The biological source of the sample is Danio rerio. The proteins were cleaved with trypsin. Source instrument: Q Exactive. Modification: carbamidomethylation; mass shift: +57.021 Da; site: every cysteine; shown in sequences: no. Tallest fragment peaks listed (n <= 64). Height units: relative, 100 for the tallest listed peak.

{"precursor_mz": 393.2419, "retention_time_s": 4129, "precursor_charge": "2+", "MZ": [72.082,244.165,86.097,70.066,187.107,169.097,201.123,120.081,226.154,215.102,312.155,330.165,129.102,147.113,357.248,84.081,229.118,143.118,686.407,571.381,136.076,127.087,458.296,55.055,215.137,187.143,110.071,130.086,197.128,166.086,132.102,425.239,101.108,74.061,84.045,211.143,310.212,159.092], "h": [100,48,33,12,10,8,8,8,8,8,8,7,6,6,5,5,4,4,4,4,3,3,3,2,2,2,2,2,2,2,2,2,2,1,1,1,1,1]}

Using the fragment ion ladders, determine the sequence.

The precursor's neutral mass is 784.469 Da, given m/z 393.2419 and charge 2+.

Beginning at water plus a proton (19.018), read the y ions from the C-terminus:
y1 147.113: +128.095 = K
y2 244.165: +97.052 = P
y3 357.248: +113.083 = L/I
y4 458.296: +101.048 = T
y5 571.381: +113.085 = L/I
y6 686.407: +115.026 = D
What is left from the last y ion to MH+: 99.07 = V

Result: VDLTLPK, 784.469 Da (calculated). The masses do not tell L from I, so that choice is not read from the ladders.

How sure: 99%
Peak annotations:
- y1, 147.113
- y2, 244.165
- y3, 357.248
- y4, 458.296
- y5, 571.381
- y6, 686.407
- b2, 215.102
- y1-18, 129.102
- y1-17, 130.086
- y2-18, 226.154
- a2, 187.107
- int(LT-28), 187.143
- int(LT-18), 197.128
- int(DL-28), 201.123
- int(LP), 211.143
- int(LT), 215.137
- int(DL), 229.118
- int(DLT-18), 312.155
- int(DLT), 330.165
- immonium P, 70.066
- immonium V, 72.082
- immonium T, 74.061
- immonium K-17, 84.081
- immonium L/I, 86.097
- immonium K, 101.108